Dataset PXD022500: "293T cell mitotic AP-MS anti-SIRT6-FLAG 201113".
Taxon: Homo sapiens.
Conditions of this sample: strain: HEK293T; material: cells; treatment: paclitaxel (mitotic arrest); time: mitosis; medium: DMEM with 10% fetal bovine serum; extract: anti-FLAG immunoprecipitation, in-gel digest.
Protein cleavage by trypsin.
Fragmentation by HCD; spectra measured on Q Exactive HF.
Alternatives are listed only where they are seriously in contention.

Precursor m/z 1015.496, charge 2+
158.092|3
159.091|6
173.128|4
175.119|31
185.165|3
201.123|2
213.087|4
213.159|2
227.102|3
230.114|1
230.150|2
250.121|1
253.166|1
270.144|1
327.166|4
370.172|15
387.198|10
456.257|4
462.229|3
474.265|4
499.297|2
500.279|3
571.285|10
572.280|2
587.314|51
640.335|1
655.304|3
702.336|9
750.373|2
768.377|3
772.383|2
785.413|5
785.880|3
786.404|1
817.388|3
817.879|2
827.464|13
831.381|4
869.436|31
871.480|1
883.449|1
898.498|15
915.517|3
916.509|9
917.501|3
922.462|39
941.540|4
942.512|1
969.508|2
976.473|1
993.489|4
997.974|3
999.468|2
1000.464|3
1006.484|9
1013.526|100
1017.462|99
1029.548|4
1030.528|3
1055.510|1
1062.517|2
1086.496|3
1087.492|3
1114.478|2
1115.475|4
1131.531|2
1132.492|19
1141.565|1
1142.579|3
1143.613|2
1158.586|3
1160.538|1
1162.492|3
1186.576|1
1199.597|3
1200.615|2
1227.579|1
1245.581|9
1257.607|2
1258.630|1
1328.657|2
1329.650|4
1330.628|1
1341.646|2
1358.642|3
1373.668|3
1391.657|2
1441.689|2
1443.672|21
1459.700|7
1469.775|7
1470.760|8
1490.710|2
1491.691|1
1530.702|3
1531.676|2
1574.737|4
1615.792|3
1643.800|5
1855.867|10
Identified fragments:
* 158.092 = y_1-NH3
* 159.091 = imm(W)
* 173.128 = int SL-CO
* 175.119 = y_1
* 201.123 = int SL
* 213.087 = int PD
* 370.172 = y_3-NH3
* 387.198 = y_3
* 456.257 = b_4
* 500.279 = y_4
* 571.285 = b_5
* 587.314 = y_5
* 655.304 = b_6-NH3
* 702.336 = y_6
* 768.377 = b_7-NH3
* 785.413 = b_7
* 831.381 = y_7
* 898.498 = b_8
* 922.462 = y_15²⁺
* 999.468 = y_8-H2O
* 1006.484 = p-H2O²⁺
* 1013.526 = b_9
* 1017.462 = y_8
* 1114.478 = y_9-H2O
* 1115.475 = y_9-NH3
* 1132.492 = y_9
* 1199.597 = b_10
* 1227.579 = y_10-H2O
* 1245.581 = y_10
* 1328.657 = b_11
* 1329.650 = b_11 M+1
* 1341.646 = y_11-NH3
* 1358.642 = y_11
* 1441.689 = y_12-H2O
* 1443.672 = b_12
* 1459.700 = y_12
* 1530.702 = b_13
* 1574.737 = y_13
* 1615.792 = a_14
* 1643.800 = b_14
* 1855.867 = b_16
Best hit: GELRDTILDWEDSLPDR
P(correct): 99%
Chemical formula: C87H136N24O32 | Calculated monoisotopic mass: 2028.9752 Da | Bond coverage: 13 of 16 | Precursor neutral mass: 2028.977 Da | Order not fixed by the main ion series: G1-E2, L3-R4, P15-D16